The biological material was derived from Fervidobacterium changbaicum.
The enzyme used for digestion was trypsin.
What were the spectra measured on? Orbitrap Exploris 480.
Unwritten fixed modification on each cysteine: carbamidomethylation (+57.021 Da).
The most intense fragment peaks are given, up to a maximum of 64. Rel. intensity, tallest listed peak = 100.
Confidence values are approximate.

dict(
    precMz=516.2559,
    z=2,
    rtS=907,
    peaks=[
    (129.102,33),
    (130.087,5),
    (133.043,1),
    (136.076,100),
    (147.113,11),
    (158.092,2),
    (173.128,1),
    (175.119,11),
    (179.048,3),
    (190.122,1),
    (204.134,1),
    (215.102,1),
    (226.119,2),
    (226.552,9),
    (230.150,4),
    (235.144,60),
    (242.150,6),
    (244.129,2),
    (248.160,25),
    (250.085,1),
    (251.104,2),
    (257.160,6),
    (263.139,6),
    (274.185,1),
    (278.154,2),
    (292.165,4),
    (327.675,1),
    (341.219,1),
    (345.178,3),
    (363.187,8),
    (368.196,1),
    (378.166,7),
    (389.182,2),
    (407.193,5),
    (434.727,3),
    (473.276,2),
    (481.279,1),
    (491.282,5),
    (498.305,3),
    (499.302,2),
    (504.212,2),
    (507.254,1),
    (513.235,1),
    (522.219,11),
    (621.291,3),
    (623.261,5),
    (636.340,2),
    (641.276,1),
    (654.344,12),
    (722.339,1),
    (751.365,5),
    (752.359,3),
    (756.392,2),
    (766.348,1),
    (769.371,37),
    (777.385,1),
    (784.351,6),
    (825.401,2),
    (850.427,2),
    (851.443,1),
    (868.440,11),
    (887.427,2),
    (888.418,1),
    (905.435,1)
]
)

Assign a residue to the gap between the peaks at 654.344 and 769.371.
gap=115.027; residue=aspartate (D); residue mass=115.027

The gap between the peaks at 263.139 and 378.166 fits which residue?
Subtraction gives 115.027, which matches the residue mass of aspartate (D) (115.027).

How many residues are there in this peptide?
The peptide is 8 residues long.

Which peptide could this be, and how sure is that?
YVDYKDTK
ID confidence: 99%

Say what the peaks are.
129.102 y1-H2O, 130.087 y1-NH3, 136.076 immonium Y, 147.113 y1, 215.102 internal-VD, 230.150 y2-H2O, 235.144 a2, 244.129 internal-KD, 248.160 y2, 263.139 b2, 292.165 internal-YK, 327.675 y5(2+), 345.178 y3-H2O, 363.187 y3, 378.166 b3, 407.193 internal-DYK, 434.727 y7(2+), 473.276 y4-H2O, 491.282 y4, 507.254 p-H2O(2+), 522.219 internal-DYKD, 636.340 y5-H2O, 654.344 y5, 751.365 y6-H2O, 766.348 b6-H2O, 769.371 y6, 784.351 b6, 850.427 y7-H2O, 868.440 y7

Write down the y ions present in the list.
y1, y2, y3, y4, y5, y6 and y7.

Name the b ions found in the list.
b2, b3 and b6.

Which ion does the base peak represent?
m/z 136.076 is assigned as immonium Y, that is, the immonium ion of tyrosine.